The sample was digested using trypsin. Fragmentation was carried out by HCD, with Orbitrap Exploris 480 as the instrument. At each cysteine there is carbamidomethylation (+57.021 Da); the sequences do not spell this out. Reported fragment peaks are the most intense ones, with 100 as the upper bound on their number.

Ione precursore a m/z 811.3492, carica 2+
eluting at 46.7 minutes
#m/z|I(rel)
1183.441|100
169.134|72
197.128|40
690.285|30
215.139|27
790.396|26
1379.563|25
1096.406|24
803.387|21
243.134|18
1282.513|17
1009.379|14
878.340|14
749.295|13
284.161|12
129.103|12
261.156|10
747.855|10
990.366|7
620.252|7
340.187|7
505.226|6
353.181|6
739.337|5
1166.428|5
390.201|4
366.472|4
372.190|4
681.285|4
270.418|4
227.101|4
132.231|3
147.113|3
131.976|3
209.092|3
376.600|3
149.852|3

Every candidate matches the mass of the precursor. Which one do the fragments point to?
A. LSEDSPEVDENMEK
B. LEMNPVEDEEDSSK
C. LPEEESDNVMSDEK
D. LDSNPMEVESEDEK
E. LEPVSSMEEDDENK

Option E: LEPVSSMEEDDENK.

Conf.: confident
Fragment annotation: 129.103 is y1-18 | 147.113 is y1 | 169.134 is internal PV-28 | 197.128 is internal PV | 209.092 is internal EP-18 | 215.139 is a2 | 227.101 is internal EP | 243.134 is b2 | 261.156 is y2 | 284.161 is internal PVS | 340.187 is b3 | 372.190 is y3-18 | 390.201 is y3 | 505.226 is y4 | 620.252 is y5 | 681.285 is y12-18^2 | 690.285 is y12^2 | 749.295 is y6 | 878.340 is y7 | 1009.379 is y8 | 1096.406 is y9 | 1183.441 is y10 | 1282.513 is y11 | 1379.563 is y12